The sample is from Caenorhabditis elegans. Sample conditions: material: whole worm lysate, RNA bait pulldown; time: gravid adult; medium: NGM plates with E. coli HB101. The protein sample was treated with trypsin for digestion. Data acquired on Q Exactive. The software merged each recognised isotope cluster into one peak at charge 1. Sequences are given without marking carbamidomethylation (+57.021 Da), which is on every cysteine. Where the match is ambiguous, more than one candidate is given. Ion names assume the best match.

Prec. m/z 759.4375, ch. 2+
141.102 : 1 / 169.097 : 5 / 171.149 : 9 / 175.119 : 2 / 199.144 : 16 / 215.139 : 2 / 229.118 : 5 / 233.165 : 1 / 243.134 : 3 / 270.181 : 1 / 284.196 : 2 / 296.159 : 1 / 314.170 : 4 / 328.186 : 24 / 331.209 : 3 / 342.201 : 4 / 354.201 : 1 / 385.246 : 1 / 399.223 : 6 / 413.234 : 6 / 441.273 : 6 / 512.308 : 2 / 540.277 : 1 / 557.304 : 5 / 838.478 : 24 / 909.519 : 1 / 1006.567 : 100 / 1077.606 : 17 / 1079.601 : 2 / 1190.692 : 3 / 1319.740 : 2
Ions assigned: 141.102 [int(AP-CO)], 169.097 [int(AP)], 171.149 [a2], 175.119 [y1], 199.144 [b2], 215.139 [int(EI-CO)], 229.118 [int(VE)], 243.134 [int(EI)], 296.159 [int(EIA-H2O)], 314.170 [int(EIA)], 328.186 [b3], 331.209 [y3], 342.201 [int(VEI)], 441.273 [b4], 512.308 [b5], 540.277 [y5-NH3], 557.304 [y5], 838.478 [y8], 909.519 [y9], 1006.567 [y10], 1077.606 [y11], 1190.692 [y12], 1319.740 [y13]
Proposed peptide: VVEIAPAPALPEGVR (99%)
Molecular formula: C69H116N18O20
Matched intensity: 92%
Precursor neutral mass: 1516.860 Da
Order not shown by the fragments: P8-L10, P11-E12, G13-V14